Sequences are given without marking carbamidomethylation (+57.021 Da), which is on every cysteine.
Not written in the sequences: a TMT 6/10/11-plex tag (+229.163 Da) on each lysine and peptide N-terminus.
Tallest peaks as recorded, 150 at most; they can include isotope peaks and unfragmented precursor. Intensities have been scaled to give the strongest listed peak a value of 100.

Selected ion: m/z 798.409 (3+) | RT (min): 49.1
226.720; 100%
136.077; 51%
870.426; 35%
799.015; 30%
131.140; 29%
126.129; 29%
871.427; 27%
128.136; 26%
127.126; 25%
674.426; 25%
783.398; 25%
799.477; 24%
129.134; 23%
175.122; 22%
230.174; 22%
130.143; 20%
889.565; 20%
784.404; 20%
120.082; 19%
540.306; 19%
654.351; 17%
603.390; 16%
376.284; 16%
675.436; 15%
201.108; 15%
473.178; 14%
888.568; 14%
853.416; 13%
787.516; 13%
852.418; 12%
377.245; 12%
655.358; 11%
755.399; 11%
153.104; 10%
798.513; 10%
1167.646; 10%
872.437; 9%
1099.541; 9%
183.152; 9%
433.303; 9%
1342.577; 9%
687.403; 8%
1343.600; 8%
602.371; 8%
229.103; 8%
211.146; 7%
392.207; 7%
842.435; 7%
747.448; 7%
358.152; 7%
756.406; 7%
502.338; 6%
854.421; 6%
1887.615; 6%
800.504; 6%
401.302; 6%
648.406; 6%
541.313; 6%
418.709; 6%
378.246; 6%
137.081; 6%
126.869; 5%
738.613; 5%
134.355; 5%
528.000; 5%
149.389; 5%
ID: FYNESPMEDYTLATTLLR
Reliability: secure
Competing matches: none
Modified residues: only the fixed ones; Molecular formula: C105[13C]4H166N23[15N]O34S; Calculated mass: 2392.1824 Da; Intensity explained: 67%; Bonds covered: 13 of 17; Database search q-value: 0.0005; Observed mass: 2392.205 Da
Peak identities:
m/z 120.08: Imm-F
m/z 126.13: reporter ion
m/z 127.13: reporter ion
m/z 128.14: reporter ion
m/z 129.13: reporter ion
m/z 130.14: reporter ion
m/z 131.14: reporter ion
m/z 136.08: Imm-Y
m/z 137.08: Imm-Y isotope
m/z 175.12: y1
m/z 201.11: int(PM-CO)
m/z 229.10: int(PM)
m/z 230.17: whole tag
m/z 358.15: int(PME)
m/z 377.25: b1
m/z 378.25: b1 isotope
m/z 401.30: y3
m/z 473.18: int(PMED)
m/z 502.34: y4
m/z 540.31: b2
m/z 541.31: b2 isotope
m/z 603.39: y5
m/z 654.35: b3
m/z 655.36: b3 isotope
m/z 674.43: y6
m/z 675.44: y6 isotope
m/z 755.40: a4
m/z 756.41: a4 isotope
m/z 783.40: b4
m/z 784.40: b4 isotope
m/z 787.52: y7
m/z 842.44: a5
m/z 852.42: b5-H2O
m/z 853.42: b5-NH3
m/z 854.42: b5-NH3 isotope
m/z 870.43: b5
m/z 871.43: b5 isotope
m/z 872.44: b5 2nd isotope
m/z 888.57: y8
m/z 1342.58: b9
m/z 1343.60: b9 isotope

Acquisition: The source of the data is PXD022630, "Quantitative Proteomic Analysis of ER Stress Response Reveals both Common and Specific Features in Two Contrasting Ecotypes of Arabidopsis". Sample origin: Arabidopsis thaliana. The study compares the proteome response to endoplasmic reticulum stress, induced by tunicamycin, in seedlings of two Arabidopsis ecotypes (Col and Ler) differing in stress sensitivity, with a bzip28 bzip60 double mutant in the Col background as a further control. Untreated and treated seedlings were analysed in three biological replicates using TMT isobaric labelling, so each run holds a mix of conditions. The sample: material: whole seedlings. Protein cleavage by trypsin. Instrument: Q Exactive, HCD.